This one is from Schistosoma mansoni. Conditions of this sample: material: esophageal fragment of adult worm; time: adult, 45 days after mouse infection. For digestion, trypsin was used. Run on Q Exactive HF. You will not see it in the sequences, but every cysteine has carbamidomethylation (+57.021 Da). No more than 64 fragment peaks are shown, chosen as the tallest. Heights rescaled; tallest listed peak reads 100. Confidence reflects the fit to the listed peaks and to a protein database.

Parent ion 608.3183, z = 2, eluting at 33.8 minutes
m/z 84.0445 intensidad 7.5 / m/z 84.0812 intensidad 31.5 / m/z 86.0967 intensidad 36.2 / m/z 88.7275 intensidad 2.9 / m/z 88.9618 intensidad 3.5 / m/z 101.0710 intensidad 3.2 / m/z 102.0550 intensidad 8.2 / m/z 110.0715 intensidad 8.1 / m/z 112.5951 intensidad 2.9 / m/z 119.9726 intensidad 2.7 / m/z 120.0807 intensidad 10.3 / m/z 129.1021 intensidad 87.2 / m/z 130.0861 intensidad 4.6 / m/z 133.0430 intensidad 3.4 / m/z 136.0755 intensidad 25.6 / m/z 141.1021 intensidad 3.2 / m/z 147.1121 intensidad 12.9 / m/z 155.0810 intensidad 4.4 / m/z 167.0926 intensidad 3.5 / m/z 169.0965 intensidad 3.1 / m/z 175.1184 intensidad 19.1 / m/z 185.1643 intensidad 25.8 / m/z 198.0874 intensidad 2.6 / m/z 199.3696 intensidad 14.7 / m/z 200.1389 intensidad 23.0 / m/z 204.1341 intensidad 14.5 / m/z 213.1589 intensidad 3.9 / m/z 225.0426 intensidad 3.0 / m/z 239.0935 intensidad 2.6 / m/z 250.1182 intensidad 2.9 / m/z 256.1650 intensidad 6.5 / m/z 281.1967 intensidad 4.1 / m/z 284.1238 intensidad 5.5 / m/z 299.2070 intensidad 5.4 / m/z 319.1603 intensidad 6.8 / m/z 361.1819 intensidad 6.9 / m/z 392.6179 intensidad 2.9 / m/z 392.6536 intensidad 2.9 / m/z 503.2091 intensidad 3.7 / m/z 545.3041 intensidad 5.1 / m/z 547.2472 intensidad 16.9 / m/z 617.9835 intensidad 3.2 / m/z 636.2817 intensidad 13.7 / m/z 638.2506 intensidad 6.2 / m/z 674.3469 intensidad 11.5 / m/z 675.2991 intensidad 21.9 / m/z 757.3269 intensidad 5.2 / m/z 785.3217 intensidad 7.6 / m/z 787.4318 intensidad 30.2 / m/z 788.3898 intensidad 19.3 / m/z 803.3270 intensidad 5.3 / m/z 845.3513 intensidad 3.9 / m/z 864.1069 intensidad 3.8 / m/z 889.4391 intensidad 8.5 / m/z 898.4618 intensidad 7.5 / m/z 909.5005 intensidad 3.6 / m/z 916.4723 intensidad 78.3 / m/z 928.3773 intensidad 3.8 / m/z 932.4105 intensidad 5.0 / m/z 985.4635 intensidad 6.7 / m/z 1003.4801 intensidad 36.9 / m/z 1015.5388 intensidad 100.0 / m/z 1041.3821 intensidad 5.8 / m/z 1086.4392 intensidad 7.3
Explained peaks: 175.1184 y1, 361.1819 y3, 547.2472 y5, 675.2991 y6, 788.3898 y7, 889.4391 y8, 1003.4801 y9, 213.1589 b2, 985.4635 y9-H2O, 185.1643 a2, 299.2070 a3, 84.0445 Q-NH3 immonium, 86.0967 L/I immonium, 101.0710 Q immonium
Ranking:
* LVNTLQADADR (prob. 99%)
Modifications: none | Elemental formula: C50H86N16O19 | Calculated mass: 1214.6255 Da | Mass error: -2.9 ppm | Explained intensity: 26% | Backbone bonds with an ion: 7 of 10
Probably mixed in: AKVELEELQR (2+, m/z 607.84): 200.1389 b2, 545.3041 y4, 674.3469 y5, 787.4318 y6, 916.4723 y7, 1015.5388 y8